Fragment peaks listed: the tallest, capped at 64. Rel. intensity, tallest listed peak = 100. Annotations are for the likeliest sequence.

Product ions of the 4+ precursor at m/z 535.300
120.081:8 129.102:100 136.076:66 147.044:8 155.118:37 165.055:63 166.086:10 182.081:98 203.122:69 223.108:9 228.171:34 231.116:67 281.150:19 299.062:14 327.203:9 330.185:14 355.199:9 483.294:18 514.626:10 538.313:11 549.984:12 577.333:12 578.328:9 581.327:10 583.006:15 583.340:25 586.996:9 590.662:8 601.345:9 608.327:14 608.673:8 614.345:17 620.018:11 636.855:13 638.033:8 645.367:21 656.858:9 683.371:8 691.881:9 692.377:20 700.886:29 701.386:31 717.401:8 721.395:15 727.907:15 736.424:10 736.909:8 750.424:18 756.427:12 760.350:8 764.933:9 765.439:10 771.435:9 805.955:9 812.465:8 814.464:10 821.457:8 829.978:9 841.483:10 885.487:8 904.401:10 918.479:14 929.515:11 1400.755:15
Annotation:
136.08,imm. Y
182.08,y(1)
203.12,a(2)
231.12,b(2)
281.15,y(2)
330.19,b(3)
355.20,int. PGSI
483.29,int. PGSIK
538.31,b(5)-NH3
577.33,b(16) 3+
620.02,b(17) 3+
812.47,b(8)
821.46,b(15)-NH3 2+
829.98,b(15) 2+
929.52,b(17) 2+
Peptide: VMVKPGSIKPHQKVEAQVY
Match probability: 90%
Other candidates: none found
Modified residues: none; Theoretical neutral mass: 2137.1718 Da; Explained intensity: 35%; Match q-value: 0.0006; Protein's organism: Homo sapiens; Order taken from the database: V1-M2, K4-I8, K9-E15

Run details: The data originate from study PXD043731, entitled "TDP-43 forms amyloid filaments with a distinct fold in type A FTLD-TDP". The material is from Homo sapiens. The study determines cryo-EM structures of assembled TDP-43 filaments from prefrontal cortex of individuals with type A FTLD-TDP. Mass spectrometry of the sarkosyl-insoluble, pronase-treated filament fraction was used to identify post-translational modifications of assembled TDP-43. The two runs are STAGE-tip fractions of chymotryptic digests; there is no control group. The protease here was chymotrypsin. Instrument used: Orbitrap Eclipse. Fragmentation used: HCD.